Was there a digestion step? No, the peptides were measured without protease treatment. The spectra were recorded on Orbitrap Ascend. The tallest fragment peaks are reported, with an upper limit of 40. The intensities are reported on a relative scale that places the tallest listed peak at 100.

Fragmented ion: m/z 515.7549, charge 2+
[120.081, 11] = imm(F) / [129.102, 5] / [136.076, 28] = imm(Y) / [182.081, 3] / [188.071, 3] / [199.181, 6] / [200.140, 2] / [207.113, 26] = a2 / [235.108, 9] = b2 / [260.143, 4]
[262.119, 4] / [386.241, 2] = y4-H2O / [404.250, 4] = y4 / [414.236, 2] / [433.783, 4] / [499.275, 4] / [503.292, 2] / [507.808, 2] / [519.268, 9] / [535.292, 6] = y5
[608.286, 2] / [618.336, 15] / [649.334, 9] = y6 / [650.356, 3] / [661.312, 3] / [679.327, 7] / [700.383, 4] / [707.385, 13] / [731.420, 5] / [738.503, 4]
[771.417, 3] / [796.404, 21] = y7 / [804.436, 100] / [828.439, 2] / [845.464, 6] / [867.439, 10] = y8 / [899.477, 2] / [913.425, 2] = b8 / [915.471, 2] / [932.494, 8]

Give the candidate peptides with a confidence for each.
YAFNMKSAV
Confidence: 99%